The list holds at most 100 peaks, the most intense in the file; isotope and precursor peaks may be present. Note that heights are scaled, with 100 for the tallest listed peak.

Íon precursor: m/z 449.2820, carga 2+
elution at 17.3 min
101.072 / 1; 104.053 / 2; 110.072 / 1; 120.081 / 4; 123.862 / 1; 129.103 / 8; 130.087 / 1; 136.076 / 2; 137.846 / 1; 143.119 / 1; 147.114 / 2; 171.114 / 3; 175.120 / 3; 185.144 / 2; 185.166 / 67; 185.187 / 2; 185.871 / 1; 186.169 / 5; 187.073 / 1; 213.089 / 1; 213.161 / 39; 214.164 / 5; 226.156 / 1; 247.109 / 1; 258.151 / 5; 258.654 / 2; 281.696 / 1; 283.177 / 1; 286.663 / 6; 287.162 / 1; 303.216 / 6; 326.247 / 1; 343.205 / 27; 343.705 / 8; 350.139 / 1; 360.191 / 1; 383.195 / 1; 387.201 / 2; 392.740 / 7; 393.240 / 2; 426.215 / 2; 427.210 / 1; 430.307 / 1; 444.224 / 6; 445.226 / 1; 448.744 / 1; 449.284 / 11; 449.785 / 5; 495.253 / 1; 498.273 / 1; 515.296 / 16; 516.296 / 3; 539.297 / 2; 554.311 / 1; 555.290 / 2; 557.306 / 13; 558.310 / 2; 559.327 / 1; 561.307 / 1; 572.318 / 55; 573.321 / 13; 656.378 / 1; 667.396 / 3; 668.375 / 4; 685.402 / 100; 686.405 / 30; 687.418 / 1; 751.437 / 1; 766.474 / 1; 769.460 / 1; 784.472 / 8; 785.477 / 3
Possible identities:
#1 LVLGPDRK: 99%
Theoretical neutral mass: 896.5444 Da
Precursor mass error: +5.7 ppm
From protein: Thiol peroxidase (C3Y92_17905, A0A4P6HS53)
Cleavage: one end was not made by the enzyme
Interpreted peaks:
y1-H2O	129.103
y1-NH3	130.087
internal-LG-CO	143.119
y1	147.114
internal-LG	171.114
a2	185.166
a2 iso1	186.169
internal-PD	213.089
b2	213.161
b2 iso1	214.164
y4++	258.151
y4++ iso1	258.654
y5++	286.663
y5++ iso1	287.162
y2	303.216
b3	326.247
y6++	343.205
y6++ iso1	343.705
internal-LGPD	383.195
y7++	392.740
y7++ iso1	393.240
internal-GPDR	426.215
prec++	449.284
prec++ iso1	449.785
y4-NH3	498.273
y4	515.296
y4 iso1	516.296
y5-H2O	554.311
y5-NH3	555.290
y5	572.318
y5 iso1	573.321
y6-H2O	667.396
y6-NH3	668.375
y6	685.402
y6 iso1	686.405
y7	784.472
y7 iso1	785.477

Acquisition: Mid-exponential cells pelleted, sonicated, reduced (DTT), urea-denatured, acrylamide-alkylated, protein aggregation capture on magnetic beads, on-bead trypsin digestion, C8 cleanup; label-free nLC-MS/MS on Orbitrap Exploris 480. Experimental condition: material: cells; genotype: wild type; treatment: electron donor: methanol; dose: 20 mM; medium: sulfate basal medium with cobalt and vitamin B12; time: mid-exponential phase. For digestion, trypsin was used. The instrument was Orbitrap Exploris 480, and the fragmentation method was HCD.